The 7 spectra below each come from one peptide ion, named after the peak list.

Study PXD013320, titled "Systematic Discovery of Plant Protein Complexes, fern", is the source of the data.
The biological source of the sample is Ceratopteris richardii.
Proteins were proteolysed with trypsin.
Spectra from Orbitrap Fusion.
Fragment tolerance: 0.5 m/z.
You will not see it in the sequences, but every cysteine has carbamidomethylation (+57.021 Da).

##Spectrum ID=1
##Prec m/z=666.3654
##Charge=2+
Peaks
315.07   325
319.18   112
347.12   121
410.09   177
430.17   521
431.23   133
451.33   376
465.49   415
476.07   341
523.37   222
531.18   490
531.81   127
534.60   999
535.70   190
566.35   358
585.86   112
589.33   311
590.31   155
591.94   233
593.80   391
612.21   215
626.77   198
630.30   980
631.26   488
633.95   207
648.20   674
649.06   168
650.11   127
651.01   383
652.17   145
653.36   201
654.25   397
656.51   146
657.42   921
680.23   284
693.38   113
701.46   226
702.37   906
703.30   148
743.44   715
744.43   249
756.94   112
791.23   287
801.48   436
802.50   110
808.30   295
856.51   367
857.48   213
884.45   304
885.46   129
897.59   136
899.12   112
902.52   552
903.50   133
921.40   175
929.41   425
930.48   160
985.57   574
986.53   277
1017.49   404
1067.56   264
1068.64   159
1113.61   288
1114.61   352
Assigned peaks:
* 315.07 = y3
* 319.18 = a4
* 347.12 = b4
* 430.17 = y4
* 431.23 = y4 isotope
* 476.07 = b5
* 531.18 = y5
* 589.33 = b6
* 590.31 = b6 isotope
* 630.30 = y6
* 631.26 = y6 isotope
* 657.42 = p-H2O++
* 702.37 = b7
* 703.30 = b7 isotope
* 743.44 = y7
* 744.43 = y7 isotope
* 801.48 = b8
* 802.50 = b8 isotope
* 856.51 = y8
* 857.48 = y8 isotope
* 884.45 = b9-H2O
* 885.46 = b9-H2O isotope
* 902.52 = b9
* 903.50 = b9 isotope
* 985.57 = y9
* 986.53 = y9 isotope
* 1017.49 = b10
* 1113.61 = y11
* 1114.61 = b11
Best candidate: AFGAELIVTDPAK
Estimated confidence: very high
Other contenders: nothing close
Mods: none; Backbone bonds with an ion: 9 of 12; Precursor neutral mass: 1330.716 Da

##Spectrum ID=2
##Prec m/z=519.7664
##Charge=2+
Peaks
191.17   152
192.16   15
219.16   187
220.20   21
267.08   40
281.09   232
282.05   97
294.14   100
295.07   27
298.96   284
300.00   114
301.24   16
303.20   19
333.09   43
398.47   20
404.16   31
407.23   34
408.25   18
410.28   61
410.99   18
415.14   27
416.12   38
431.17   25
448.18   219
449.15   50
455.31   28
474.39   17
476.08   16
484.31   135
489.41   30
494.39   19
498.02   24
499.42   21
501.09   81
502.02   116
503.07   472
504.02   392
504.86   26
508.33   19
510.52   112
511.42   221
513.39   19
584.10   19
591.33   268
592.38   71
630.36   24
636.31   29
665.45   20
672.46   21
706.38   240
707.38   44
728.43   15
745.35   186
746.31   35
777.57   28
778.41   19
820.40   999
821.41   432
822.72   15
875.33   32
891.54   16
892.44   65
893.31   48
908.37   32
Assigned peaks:
* 191.17 = a2
* 219.16 = b2
* 294.14 = y2
* 333.09 = b3
* 407.23 = y3
* 431.17 = b4-NH3
* 448.18 = b4
* 449.15 = b4 isotope
* 484.31 = y8++
* 510.52 = p-H2O++
* 591.33 = y5
* 592.38 = y5 isotope
* 706.38 = y6
* 707.38 = y6 isotope
* 745.35 = b7
* 746.31 = b7 isotope
* 820.40 = y7
* 821.41 = y7 isotope
* 875.33 = b8-NH3
* 892.44 = b8
* 893.31 = b8 isotope
Best candidate: AFNDPSLFK
Estimated confidence: very high
Other contenders: nothing close
Mods: none; Backbone bonds with an ion: 7 of 8; Precursor neutral mass: 1037.518 Da

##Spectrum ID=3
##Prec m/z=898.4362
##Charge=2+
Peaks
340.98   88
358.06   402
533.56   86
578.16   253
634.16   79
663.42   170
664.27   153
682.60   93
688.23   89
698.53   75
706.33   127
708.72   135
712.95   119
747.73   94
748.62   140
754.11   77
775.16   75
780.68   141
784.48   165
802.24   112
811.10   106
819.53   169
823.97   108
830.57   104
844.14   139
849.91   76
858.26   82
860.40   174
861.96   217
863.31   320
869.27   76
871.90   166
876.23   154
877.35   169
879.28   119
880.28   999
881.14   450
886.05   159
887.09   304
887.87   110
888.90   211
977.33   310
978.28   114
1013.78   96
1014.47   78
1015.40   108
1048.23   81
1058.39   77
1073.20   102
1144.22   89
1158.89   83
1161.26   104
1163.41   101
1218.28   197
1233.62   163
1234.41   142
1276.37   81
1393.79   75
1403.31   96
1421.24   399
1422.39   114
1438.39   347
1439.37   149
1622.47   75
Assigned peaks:
* 340.98 = y4-NH3
* 358.06 = y4
* 578.16 = y6
* 634.16 = b6
* 688.23 = y7-H2O
* 706.33 = y7
* 747.73 = y15++
* 802.24 = b8-NH3 or y8-NH3
* 819.53 = y8 or b8
* 876.23 = y9
* 977.33 = y10
* 978.28 = y10 isotope
* 1048.23 = y11
* 1218.28 = b12
* 1233.62 = y13
* 1438.39 = b14
* 1439.37 = b14 isotope
Best candidate: TAENFANATGLQGYPGGK
Estimated confidence: very high
Other contenders: nothing close
Mods: none; Backbone bonds with an ion: 9 of 17; Precursor neutral mass: 1794.858 Da

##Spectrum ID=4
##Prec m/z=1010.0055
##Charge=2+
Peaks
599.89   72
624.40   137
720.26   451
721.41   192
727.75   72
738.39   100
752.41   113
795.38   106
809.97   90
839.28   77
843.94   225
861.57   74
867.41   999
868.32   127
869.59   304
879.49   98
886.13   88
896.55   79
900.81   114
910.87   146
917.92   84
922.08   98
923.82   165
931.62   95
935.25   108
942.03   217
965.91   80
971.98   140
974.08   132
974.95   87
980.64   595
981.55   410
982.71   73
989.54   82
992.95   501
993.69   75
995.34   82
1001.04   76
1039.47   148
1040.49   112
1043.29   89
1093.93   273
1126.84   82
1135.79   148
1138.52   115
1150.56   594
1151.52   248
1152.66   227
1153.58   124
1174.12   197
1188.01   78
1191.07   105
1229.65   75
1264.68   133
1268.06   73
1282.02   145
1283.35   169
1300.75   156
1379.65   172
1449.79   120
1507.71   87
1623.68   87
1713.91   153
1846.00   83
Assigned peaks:
* 624.40 = b7-NH3
* 720.26 = y6
* 721.41 = y6 isotope
* 738.39 = b8-H2O
* 867.41 = y7
* 868.32 = y7 isotope
* 869.59 = b9
* 980.64 = y8
* 981.55 = y8 isotope
* 1001.04 = p-H2O++
* 1039.47 = b11
* 1040.49 = b11 isotope
* 1150.56 = y10
* 1151.52 = y10 isotope
* 1449.79 = y13
Best candidate: AVLDNGADLGIIFDTDVDR
Estimated confidence: high
Other contenders: nothing close
Mods: none; Backbone bonds with an ion: 5 of 18; Precursor neutral mass: 2017.996 Da

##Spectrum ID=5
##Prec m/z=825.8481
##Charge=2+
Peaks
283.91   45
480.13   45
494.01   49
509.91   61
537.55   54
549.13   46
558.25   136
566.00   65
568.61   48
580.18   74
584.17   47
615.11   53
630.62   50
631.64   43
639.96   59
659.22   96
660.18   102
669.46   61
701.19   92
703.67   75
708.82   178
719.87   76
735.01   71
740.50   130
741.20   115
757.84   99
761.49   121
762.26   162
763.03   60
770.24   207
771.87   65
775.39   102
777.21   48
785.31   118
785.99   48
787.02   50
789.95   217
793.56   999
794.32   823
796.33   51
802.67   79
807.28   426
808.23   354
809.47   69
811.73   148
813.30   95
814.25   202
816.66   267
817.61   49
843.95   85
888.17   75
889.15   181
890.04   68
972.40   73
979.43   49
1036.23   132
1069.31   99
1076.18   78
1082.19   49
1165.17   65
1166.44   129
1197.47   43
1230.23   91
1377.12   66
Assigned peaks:
* 558.25 = y4
* 615.11 = b5
* 659.22 = y5
* 741.20 = y11++
* 762.26 = b6
* 816.66 = p-H2O++
* 889.15 = y7
* 890.04 = y7 isotope
* 1036.23 = y8
* 1230.23 = b10
Best candidate: GLWEEM[Oxidation]DDTHM[Oxidation]VR
Estimated confidence: high
Other contenders: nothing close
Mods: oxidation on M6 and oxidation on M11; Backbone bonds with an ion: 6 of 12; Precursor neutral mass: 1649.682 Da

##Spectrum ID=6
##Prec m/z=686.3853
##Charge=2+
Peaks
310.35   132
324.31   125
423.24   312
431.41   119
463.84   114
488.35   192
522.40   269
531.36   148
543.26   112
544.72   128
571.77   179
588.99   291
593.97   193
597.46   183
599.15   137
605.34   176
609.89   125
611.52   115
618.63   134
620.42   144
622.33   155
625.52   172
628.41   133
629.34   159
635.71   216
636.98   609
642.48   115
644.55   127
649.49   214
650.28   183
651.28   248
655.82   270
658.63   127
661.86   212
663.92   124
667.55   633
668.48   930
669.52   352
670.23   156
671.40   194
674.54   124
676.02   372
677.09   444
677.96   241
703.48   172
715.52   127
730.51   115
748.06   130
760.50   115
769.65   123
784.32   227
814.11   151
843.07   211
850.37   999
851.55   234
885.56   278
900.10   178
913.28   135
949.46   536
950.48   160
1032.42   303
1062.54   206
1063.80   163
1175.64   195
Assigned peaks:
* 423.24 = b4
* 522.40 = b5
* 636.98 = y11++
* 677.09 = p-H2O++
* 850.37 = y7
* 851.55 = y7 isotope
* 949.46 = y8
* 950.48 = y8 isotope
* 1062.54 = y9
* 1175.64 = y10
Best candidate: VPILVFNGELDR
Estimated confidence: very high
Other contenders: nothing close
Mods: none; Backbone bonds with an ion: 5 of 11; Precursor neutral mass: 1370.756 Da

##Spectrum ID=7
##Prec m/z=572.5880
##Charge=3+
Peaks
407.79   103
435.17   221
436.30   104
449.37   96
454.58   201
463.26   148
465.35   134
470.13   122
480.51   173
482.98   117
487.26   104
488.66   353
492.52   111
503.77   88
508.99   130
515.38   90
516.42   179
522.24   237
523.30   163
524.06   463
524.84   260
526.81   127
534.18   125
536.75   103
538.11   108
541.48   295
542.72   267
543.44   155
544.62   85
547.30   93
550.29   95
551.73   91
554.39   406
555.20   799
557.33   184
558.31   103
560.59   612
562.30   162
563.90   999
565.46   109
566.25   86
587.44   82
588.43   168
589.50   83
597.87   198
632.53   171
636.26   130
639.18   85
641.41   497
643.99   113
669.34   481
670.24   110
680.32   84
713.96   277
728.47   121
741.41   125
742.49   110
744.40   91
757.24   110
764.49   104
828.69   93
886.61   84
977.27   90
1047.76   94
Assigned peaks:
* 435.17 = y3
* 488.66 = b8++
* 522.24 = y4
* 524.06 = b9++
* 597.87 = b10++
* 641.41 = b11++ or b5
* 669.34 = y5
* 670.24 = y5 isotope
Best candidate: HM[Oxidation]DQLDGYAFSYPR
Estimated confidence: high
Other contenders: nothing close
Mods: oxidation on M2; Backbone bonds with an ion: 4 of 13; Precursor neutral mass: 1714.742 Da